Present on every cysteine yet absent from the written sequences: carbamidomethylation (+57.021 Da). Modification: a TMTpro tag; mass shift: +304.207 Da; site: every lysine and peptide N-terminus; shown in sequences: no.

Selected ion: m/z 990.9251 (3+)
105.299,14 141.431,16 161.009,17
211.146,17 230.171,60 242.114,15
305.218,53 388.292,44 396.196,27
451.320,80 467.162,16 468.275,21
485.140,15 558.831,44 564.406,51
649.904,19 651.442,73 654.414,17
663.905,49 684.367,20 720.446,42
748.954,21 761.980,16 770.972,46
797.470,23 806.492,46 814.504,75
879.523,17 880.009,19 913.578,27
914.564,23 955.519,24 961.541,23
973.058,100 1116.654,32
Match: YESKPLLTAFADIVYSLK
Posterior probability: 0.99
Modified residues: only the fixed ones | Chemical formula: C122[13C]21H227N23[15N]6O37 | Calculated monoisotopic mass: 2969.7299 Da | Mass error: +7.9 ppm | Explained intensity: 69% | From protein: Acyl-CoA (8-3)-desaturase (Fads1, Q920L1) | Location: 417-434 | Species: Mus musculus | Residues the ladder does not order: E2-S3, A11-D12
Assignments:
mz,ion
451.320,y1+
564.406,y2+
651.442,y3+
814.504,y4+
913.578,y5+
879.523,y13++
468.275,b1+
684.367,b3+
1116.654,b4+
558.831,b4++
663.905,b6++
720.446,b7++
770.972,b8++
806.492,b9++
880.009,b10++
973.058,b12++
797.470,y4-NH3+
211.146,int PL
305.218,tag ion

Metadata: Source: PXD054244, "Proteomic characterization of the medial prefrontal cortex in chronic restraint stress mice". Organism(s): Mus musculus. Digested with trypsin. Measurements were performed with Orbitrap Fusion Lumos as the instrument.